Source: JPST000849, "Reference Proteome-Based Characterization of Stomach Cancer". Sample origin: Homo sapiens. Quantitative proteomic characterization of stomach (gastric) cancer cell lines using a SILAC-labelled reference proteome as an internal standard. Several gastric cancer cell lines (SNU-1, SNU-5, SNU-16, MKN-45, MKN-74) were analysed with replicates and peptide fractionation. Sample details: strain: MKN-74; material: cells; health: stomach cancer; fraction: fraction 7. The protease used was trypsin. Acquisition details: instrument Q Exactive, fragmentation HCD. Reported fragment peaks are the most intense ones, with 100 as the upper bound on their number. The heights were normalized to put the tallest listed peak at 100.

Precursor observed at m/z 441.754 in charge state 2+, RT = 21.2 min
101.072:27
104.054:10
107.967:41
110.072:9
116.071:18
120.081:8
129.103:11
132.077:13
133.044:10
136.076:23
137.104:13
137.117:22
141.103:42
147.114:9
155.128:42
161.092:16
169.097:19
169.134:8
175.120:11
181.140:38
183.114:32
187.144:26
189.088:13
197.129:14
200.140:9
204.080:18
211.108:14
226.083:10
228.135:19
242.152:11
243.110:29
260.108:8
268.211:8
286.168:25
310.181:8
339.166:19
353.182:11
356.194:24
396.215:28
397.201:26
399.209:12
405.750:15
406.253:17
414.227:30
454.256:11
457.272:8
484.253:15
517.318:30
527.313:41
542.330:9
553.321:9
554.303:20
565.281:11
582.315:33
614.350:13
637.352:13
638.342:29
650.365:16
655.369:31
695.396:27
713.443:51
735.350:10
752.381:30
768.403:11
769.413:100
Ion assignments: 155.128 y1 | 286.168 y2 | 414.227 y3 | 527.313 y4 | 655.369 y5 | 769.413 y6 | 228.135 b2 | 356.194 b3 | 137.117 y1-H2O | 396.215 y3-H2O | 397.201 y3-NH3 | 638.342 y5-NH3 | 752.381 y6-NH3 | 211.108 b2-NH3 | 339.166 b3-NH3 | 200.140 a2 | 484.253 internal NQIQ | 101.072 immonium Q | 104.054 immonium M
Putative peptide: INQIQMK(+8), confident
Intensity explained: 40% | Observed mass: 881.493 Da | Residues the ladder does not order: none